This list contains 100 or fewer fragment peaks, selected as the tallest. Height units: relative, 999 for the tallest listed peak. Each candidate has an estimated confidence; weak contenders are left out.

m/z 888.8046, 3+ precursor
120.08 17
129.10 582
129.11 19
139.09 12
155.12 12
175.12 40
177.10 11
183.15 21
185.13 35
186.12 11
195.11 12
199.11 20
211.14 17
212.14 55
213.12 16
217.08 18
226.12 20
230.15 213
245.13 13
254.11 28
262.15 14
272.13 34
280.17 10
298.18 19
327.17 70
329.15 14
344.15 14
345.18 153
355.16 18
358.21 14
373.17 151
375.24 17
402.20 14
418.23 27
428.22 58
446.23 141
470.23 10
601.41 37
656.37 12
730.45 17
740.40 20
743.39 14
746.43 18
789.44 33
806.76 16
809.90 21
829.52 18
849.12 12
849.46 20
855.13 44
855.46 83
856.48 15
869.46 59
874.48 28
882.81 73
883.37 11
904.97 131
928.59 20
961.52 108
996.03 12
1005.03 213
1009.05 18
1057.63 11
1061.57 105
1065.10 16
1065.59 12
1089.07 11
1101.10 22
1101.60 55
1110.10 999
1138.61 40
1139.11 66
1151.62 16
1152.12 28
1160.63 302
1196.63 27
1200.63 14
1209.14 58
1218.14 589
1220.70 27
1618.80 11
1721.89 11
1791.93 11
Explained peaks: y1+ +R at 175.12, y2+ +S at 262.15, y3+ +L at 375.24, y5+ +LI at 601.41, y6+ +E at 730.45, y7+ +V at 829.52, y8+ +V at 928.59, y9+ +E at 1057.63, y10+ +Y at 1220.70, y14++ at 789.44, y15++ +C(cam) at 869.46, y16++ +A at 904.97, y17++ +L at 961.52, y18++ +S at 1005.03, y19++ +L at 1061.57, y20++ +P at 1110.10, y21++ +T at 1160.63, y22++ +D at 1218.14, y23+++ +K at 855.13, b2+ +TK at 230.15, b3+ +D at 345.18, b4+ +T at 446.23, b6+ +PL at 656.37, b7+ +S at 743.39, b8+ +L at 856.48, y2-NH3+ at 245.13, y3-NH3+ at 358.21, y16-NH3+ at 1791.93, y18-H2O++ at 996.03, y20-H2O++ at 1101.10, y20-NH3++ at 1101.60, y21-H2O++ at 1151.62, y21-NH3++ at 1152.12, y22-H2O++ at 1209.14, b2-H2O+ at 212.14, b2-NH3+ at 213.12, b3-H2O+ at 327.17, b4-H2O+ at 428.22, a4+ at 418.23, p-H2O+++ at 882.81, int. PL-CO at 183.15, int. LA at 185.13, int. TP at 199.11, int. PL at 211.14, int. DT at 217.08, int. PLS-H2O at 280.17, int. PLS at 298.18, y23+++ M+1 at 855.46
Assignment: TKDTPLSLAC(cam)SGGRYEVVELILSR (very high, 99%)
PTMs: carbamidomethylation on C10 | Theoretical neutral mass: 2663.3953 Da | Intensity explained: 75% | Bonds covered: 19 of 23 | Measured neutral mass: 2663.392 Da | Residues whose order the peaks leave open: S11-R14

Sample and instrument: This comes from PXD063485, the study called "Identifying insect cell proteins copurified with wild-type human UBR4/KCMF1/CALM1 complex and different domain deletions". Source species: Trichoplusia ni. Complexes overexpressed in High Five cells, purified by HisTrap and size-exclusion chromatography; in-solution urea denaturation, DTT/IAA, digestion with trypsin, LysC or AspN (semi-specific N-terminal search); Orbitrap Exploris 480. Experimental condition: strain: High Five cells; material: purified recombinant human UBR4/KCMF1/CALM1 complex with copurified insect proteins; extract: HisTrap affinity and size-exclusion purification. Digestion was done with trypsin. Note that the data were acquired on Orbitrap Exploris 480 with HCD fragmentation.